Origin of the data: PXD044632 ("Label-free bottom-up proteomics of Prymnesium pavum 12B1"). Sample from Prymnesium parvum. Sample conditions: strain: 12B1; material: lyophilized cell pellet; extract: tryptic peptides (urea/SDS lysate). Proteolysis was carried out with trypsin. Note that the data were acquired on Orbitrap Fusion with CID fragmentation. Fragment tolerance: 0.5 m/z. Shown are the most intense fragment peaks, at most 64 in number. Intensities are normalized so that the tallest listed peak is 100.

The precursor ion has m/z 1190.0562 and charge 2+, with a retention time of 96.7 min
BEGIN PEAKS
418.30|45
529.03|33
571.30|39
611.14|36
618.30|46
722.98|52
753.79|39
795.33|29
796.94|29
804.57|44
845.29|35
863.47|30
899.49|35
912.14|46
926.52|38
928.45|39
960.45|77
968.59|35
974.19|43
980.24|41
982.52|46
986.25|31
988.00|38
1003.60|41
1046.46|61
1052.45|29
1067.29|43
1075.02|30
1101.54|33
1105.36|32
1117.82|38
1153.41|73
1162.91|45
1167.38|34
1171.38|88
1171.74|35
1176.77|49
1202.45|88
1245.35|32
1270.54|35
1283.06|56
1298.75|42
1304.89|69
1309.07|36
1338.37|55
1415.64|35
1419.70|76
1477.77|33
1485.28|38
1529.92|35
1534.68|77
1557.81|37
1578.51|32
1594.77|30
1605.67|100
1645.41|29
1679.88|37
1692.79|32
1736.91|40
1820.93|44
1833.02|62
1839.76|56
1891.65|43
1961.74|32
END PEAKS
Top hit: SGMASIGGIADDKLQEC[Carbamidomethyl]LDEAAK 99%
PTMs: carbamidomethylation on C17 | Chemical formula: C97H163N27O38S2 | Mass error: -4.8 ppm | Protein's organism: Prymnesium parvum | Stretches of unproven order: S1-M3, A4-I6, G7-I9, L14-D19, E20-K23
Fragment assignments:
m/z 418.30: y_4
m/z 1176.77: y_10
m/z 1304.89: y_11
m/z 1419.70: y_12
m/z 1534.68: y_13
m/z 1605.67: y_14
m/z 1833.02: y_17
m/z 1052.45: y_20²⁺
m/z 845.29: b_10
m/z 960.45: b_11
m/z 1961.74: b_19